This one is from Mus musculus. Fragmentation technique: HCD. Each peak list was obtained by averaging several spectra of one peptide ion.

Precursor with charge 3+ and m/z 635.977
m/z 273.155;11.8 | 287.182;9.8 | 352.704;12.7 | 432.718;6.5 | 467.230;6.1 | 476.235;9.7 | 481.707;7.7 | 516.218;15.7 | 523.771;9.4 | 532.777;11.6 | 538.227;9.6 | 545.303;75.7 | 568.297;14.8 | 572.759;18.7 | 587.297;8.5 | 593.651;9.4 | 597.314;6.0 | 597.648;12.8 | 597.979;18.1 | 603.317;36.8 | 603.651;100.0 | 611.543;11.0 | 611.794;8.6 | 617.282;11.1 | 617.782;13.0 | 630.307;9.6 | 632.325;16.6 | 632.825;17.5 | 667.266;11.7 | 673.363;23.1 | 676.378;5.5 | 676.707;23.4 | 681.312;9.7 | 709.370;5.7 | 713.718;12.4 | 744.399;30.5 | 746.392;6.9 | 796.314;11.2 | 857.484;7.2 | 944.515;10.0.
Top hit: (itraq4)-K(itraq4)SS(ph)MC(cam)SLAQPATTR
Estimated confidence: 0.65
Alternative assignments: (itraq4)-K(itraq4)S(ph)SMC(cam)SLAQPATTR - 0.35
The peaks do not settle the modification site.
Peaks accounted for for the first candidate: {"y5++": 273.155, "b3-H3PO4++": 287.182, "b4-H3PO4++": 352.704, "b5-H3PO4++": 432.718, "b6-H3PO4++": 476.235, "b5++": 481.707, "b6-H2O++": 516.218, "b7-H3PO4++": 532.777, "y5": 545.303, "b8-H3PO4++": 568.297, "b7-H2O++": 572.759, "precursor-H3PO4+++": 603.317, "b8++": 617.282, "b8++ M+1": 617.782, "precursor-NH3+++": 630.307, "b9-H3PO4++": 632.325, "b9-H3PO4++ M+1": 632.825, "y6": 673.363, "b9++": 681.312, "y7": 744.399, "y8": 857.484, "y9": 944.515}